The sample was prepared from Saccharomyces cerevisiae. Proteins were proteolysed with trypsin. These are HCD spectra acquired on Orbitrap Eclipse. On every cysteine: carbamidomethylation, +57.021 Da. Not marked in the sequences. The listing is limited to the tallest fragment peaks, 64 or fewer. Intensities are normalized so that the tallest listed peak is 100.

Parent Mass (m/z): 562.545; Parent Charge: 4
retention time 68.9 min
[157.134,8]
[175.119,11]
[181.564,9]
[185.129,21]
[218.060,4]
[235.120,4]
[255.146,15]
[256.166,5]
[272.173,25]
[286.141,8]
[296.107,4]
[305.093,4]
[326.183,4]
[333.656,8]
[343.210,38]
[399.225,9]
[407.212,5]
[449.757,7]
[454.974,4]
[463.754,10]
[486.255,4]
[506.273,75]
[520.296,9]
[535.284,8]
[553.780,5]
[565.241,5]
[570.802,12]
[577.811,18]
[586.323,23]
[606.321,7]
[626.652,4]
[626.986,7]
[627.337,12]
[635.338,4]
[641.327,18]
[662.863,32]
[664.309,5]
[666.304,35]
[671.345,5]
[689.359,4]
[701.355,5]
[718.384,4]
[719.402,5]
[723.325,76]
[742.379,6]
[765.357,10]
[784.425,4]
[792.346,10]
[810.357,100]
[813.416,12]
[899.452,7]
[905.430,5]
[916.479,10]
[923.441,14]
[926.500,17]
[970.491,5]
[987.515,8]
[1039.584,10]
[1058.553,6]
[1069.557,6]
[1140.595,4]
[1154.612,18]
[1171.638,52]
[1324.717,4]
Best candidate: LAAPHHWLLDK(ac)LSGCYAPR [99%]
PTMs: acetylation on K11
Intensity explained: 72%
Bond coverage: 15 of 18
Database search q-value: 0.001
Precursor neutral mass: 2246.151 Da
Order not shown by the fragments: L1-A2, P4-H6
Labelled peaks: 157.134 -> a_2; 175.119 -> y_1; 185.129 -> b_2; 218.060 -> int GC; 235.120 -> int PH; 255.146 -> y_2-17; 256.166 -> b_3; 272.173 -> y_2; 286.141 -> int DK(ac); 305.093 -> int SGC; 326.183 -> y_3-17; 333.656 -> y_5^2; 343.210 -> y_3; 399.225 -> int LDK(ac); 407.212 -> b_7^2; 463.754 -> b_8^2; 486.255 -> int DK(ac)LS; 506.273 -> y_4; 520.296 -> b_9^2; 577.811 -> b_10^2; 627.337 -> b_6; 662.863 -> b_11^2; 666.304 -> y_5; 671.345 -> int PHHWL; 719.402 -> b_12^2; 723.325 -> y_6; 784.425 -> int PHHWLL; 792.346 -> y_7-18; 810.357 -> y_7; 813.416 -> b_7; 905.430 -> y_8-18; 923.441 -> y_8; 926.500 -> b_8; 1039.584 -> b_9; 1154.612 -> b_10; 1324.717 -> b_11